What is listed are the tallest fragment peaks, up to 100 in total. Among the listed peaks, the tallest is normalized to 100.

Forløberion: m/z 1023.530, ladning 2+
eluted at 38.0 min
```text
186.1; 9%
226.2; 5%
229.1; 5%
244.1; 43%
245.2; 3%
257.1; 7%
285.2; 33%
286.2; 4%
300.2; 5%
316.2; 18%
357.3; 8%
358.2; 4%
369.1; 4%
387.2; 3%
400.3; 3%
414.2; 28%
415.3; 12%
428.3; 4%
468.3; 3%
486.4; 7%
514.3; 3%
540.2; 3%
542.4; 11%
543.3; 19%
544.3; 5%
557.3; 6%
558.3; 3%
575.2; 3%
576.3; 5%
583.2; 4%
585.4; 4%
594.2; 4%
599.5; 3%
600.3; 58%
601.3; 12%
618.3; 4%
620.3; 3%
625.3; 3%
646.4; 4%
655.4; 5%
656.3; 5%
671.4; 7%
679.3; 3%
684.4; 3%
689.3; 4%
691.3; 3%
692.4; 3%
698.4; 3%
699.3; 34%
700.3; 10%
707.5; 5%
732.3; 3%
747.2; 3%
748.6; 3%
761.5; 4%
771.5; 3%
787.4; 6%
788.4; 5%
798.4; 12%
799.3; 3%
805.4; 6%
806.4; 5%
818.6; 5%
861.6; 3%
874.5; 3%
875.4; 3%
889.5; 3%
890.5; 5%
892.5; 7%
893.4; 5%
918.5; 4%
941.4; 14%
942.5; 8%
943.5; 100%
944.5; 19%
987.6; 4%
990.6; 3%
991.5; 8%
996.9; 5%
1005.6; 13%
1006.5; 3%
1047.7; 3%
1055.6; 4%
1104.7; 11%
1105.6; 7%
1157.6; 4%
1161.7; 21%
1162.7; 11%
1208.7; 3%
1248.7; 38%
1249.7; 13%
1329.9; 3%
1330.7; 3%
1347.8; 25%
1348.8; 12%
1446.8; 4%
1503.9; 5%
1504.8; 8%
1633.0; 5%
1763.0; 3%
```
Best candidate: (+43.01)-AAVEEGVVSGGGTAYINAIPK (0.90)
Monoisotopic mass: 2045.0429 Da; Intensity explained: 56%; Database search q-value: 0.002; Precursor neutral mass: 2045.045 Da
Interpreted peaks: y2 at 244.1, y3 at 357.3, y4 at 428.3, y5 at 542.4, y6 at 655.4, y7 at 818.6, y8 at 889.5, y9 at 990.6, y10 at 1047.7, y11 at 1104.7, y12 at 1161.7, y13 at 1248.7, y14 at 1347.8, y15 at 1446.8, y16 at 1503.9, y17 at 1633.0, b2 at 186.1, b3 at 285.2, b4 at 414.2, b5 at 543.3, b6 at 600.3, b7 at 699.3, b8 at 798.4, b10 at 942.5, b13 at 1157.6, b16 at 1504.8, y2-H2O at 226.2, y14-NH3 at 1330.7, a3 at 257.1, a7 at 671.4, b5 M+1 at 544.3, b6 M+1 at 601.3, b7 M+1 at 700.3, b8 M+1 at 799.3, y11 M+1 at 1105.6, y12 M+1 at 1162.7, y13 M+1 at 1249.7, y14 M+1 at 1348.8

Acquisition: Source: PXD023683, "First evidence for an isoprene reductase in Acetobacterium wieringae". Recorded for this sample: organism: enrichment culture (Acetobacterium wieringae and Comamonas sp.); material: cells; medium: H2/bicarbonate minimal medium; treatment: no isoprene; time: 10 days. Enzyme: trypsin. Spectra were acquired by HCD fragmentation; the instrument was Orbitrap Fusion Lumos. MS2 resolution: low (0.5 m/z tolerance).